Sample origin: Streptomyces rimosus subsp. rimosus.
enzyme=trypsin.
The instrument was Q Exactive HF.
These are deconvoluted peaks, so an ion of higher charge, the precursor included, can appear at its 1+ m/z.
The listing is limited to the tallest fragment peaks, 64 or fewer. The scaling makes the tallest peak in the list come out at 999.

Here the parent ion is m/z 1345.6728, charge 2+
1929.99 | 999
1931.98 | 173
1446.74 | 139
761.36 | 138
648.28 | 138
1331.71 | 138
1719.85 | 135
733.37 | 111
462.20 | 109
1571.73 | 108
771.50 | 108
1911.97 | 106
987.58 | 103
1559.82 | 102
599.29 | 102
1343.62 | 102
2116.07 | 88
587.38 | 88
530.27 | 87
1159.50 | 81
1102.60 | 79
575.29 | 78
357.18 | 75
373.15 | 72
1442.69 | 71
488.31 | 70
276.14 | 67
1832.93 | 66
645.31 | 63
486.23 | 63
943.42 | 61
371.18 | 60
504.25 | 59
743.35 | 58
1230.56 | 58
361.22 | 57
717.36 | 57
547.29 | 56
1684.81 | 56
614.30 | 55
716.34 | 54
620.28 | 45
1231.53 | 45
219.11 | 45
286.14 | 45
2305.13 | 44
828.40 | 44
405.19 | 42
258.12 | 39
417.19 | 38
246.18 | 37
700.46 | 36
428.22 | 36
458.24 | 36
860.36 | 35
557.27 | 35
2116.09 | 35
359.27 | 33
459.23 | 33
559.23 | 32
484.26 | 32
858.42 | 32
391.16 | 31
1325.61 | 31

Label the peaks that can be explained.
1929.99: y17+, 1446.74: y13+, 761.36: b7+, 1331.71: y12+, 1719.85: y15+, 733.37: a7+, 1571.73: b14-NH3+, 771.50: y7+, 1911.97: y17-H2O+, 987.58: y9+, 1559.82: y14+, 599.29: PLC(+57.02)LD internal, 2116.07: y18+, 587.38: y5+, 1102.60: y10+, 575.29: b6+, 357.18: AGID internal, 373.15: DAW internal, 1442.69: b13-H2O+, 488.31: y4+, 276.14: b3+, 1832.93: y16+, 486.23: b5-H2O+, 371.18: PLC(+57.02) internal, 504.25: b5+, 743.35: b7-H2O+, 547.29: a6+, 219.11: b2+, 286.14: GID internal, 258.12: b3-H2O+, 246.18: y2+, 700.46: y6+, 557.27: b6-H2O+, 359.27: y3+, 484.26: PLC(+57.02)L internal, 858.42: b8+

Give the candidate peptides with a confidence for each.
FAGIDAWPLC(+57.02)LDTQDTDAIVEIVK
Confidence: 0.98

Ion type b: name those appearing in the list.
b2, b3, b5, b6, b7 and b8.

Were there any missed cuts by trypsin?
None.

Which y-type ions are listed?
y2, y3, y4, y5, y6, y7, y9, y10, y12, y13, y14, y15, y16, y17 and y18.

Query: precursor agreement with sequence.
m/z (calc) = 1345.6727; error = 0.0 ppm.